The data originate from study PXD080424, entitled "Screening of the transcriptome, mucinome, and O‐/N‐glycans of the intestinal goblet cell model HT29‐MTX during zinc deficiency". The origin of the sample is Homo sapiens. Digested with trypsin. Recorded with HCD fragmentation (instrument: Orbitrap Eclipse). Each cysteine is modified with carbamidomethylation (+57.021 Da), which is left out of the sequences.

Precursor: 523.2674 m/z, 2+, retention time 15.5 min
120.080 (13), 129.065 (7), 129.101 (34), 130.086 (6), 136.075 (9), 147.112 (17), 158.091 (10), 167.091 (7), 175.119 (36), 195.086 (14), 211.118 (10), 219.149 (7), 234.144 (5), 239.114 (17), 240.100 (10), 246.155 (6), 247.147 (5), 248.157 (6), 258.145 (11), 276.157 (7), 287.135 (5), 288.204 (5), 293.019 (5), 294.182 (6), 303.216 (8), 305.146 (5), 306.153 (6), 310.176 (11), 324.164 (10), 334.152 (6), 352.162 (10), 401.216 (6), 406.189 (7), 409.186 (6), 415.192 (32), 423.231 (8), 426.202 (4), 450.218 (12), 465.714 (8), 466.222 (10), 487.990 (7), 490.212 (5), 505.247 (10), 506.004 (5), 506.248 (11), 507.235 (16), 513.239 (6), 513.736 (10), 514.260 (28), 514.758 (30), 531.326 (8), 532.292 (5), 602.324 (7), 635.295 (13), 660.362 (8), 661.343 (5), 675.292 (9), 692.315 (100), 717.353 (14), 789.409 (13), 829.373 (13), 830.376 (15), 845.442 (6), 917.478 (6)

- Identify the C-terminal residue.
  Lysine [K].

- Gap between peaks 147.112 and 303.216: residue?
  The separation is 156.104, consistent with arginine (R) at residue mass 156.101.

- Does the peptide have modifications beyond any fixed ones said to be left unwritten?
  Negative.

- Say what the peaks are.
  147.112 → y1 +K
303.216 → y2 +R
531.326 → y4 +LD
660.362 → y5 +E
789.409 → y6 +E
917.478 → y7 +Q
450.218 → b7 2+
129.101 → y1-H2O
130.086 → y1-NH3
401.216 → y3-NH3
239.114 → b2-H2O
240.100 → b2-NH3
514.260 → parent-H2O 2+
514.758 → parent-NH3 2+

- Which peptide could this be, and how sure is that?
  QQEELDRK - near certain

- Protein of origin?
  Secretory carrier-associated membrane protein 2 (SCAMP2, O15127), residues 88 to 95.